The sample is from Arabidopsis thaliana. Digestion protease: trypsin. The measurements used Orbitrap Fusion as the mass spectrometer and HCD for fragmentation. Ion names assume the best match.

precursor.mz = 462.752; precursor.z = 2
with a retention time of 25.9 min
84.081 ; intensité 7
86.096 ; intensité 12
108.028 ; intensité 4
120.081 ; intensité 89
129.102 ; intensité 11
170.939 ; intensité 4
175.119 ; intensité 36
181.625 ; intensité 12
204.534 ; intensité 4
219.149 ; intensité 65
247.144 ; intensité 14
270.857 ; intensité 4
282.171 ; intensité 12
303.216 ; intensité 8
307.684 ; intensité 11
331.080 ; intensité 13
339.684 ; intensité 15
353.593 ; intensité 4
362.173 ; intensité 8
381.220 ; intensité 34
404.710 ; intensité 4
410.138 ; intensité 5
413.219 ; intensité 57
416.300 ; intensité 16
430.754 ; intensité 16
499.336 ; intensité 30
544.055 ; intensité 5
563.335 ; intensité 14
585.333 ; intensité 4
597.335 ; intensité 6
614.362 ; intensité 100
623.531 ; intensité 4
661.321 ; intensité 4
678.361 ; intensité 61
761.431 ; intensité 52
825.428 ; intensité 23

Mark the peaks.
84.081 K-NH3 immonium, 86.096 L/I immonium, 120.081 F immonium, 175.119 y1, 219.149 a2, 247.144 b2, 282.171 y4²⁺, 303.216 y2, 307.684 y5-CH4SO²⁺, 339.684 y5²⁺, 362.173 b3, 381.220 y6-CH4SO²⁺, 404.710 y6-NH3²⁺, 410.138 int. FDM[+15.9949], 413.219 y6²⁺, 416.300 y3, 430.754 precursor-CH4SO²⁺, 499.336 y4-CH4SO, 563.335 y4, 614.362 y5-CH4SO, 678.361 y5, 761.431 y6-CH4SO, 825.428 y6

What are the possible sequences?
VFDM[+15.9949]LKR [99%]

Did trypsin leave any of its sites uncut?
Yes: after K6 (1 in all).

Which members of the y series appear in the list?
y1, y2, y3, y4, y5 and y6.

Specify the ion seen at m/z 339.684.
That's y5²⁺ at m/z 339.684, in other words the last 5 residues (DMLKR), charge 2+.

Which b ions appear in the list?
b2 and b3.